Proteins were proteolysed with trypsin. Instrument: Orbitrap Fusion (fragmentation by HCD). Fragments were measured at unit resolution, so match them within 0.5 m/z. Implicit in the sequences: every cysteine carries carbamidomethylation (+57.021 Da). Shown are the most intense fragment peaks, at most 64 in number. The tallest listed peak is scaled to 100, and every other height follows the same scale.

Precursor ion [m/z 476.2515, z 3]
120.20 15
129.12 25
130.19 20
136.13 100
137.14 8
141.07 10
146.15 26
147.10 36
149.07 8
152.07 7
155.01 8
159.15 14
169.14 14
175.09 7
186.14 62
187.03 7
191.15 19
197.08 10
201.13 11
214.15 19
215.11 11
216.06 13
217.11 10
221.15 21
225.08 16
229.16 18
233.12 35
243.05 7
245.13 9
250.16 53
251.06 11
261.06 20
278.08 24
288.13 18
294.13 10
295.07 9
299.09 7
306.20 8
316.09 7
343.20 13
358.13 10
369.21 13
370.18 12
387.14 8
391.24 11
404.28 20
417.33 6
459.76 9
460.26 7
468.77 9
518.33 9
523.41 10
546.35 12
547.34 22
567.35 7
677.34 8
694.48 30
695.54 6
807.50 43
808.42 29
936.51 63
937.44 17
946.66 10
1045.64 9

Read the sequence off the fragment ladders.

The 3+ precursor ion, m/z 476.2515, has neutral mass 1425.733 Da.

y ladder (C-terminus first), start = water + proton (19.018):
y1 147.10: +128.08 = K/Q
y2 294.13: +147.03 = F
y3 391.24: +97.11 = P
y4 547.34: +156.10 = R
y5 694.48: +147.14 = F
y6 807.50: +113.02 = L/I
y7 936.51: +129.01 = E
Remainder from the last y ion to MH+: 490.23 = a gap, not read here

From these steps alone: {490.23}ELFRPF(K/Q). L = Leu or Ile.

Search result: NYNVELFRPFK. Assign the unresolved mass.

Gap 490.23 -> NYNV (490.218)
Its calculated mass is 1425.740 Da, and the precursor gives 1425.733.

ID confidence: 0.99
Fragment matches: imm F (120.20), y1-H2O (129.12), imm Y (136.13), y1 (147.10), a2 (250.16), b2-NH3 (261.06), b2 (278.08), y2 (294.13), b6-H2O^2 (358.13), y3 (391.24), y6^2 (404.28), y7-H2O^2 (459.76), y7^2 (468.77), y8^2 (518.33), y4 (547.34), b9^2 (567.35), y5-NH3 (677.34), y5 (694.48), y5 isotope (695.54), y6 (807.50), y6 isotope (808.42), y7 (936.51), y7 isotope (937.44)